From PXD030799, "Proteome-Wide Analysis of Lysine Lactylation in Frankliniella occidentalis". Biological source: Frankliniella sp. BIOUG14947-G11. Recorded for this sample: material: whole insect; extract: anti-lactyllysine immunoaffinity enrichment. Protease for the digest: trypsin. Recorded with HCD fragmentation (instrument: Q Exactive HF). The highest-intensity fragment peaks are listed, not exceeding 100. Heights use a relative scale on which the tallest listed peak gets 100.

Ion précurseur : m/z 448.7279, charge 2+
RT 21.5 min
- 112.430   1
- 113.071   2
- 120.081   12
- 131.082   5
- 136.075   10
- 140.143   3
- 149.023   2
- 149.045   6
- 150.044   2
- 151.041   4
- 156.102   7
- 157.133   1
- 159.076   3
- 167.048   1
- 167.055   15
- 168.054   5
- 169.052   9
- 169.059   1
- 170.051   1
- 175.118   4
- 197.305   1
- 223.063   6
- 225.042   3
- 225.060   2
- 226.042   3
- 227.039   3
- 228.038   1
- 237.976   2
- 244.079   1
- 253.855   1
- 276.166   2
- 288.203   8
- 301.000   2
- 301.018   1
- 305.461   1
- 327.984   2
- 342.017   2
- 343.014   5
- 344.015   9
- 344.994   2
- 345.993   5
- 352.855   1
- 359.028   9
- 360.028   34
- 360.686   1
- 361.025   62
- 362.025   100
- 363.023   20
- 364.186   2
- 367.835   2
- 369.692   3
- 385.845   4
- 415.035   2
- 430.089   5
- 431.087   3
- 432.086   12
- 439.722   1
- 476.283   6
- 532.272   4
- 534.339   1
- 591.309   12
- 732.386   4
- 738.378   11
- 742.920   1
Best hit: GTFDK[+72.0211]TR
Match confidence: possible
Assigned peaks:
175.118,y1 +R
276.166,y2 +T
476.283,y3 +K[+72.0211]
591.309,y4 +D
738.378,y5 +F
369.692,y5(2+)
159.076,b2 +GT
360.686,y5-H2O(2+)
131.082,a2
439.722,precursor-H2O(2+)
120.081,imm F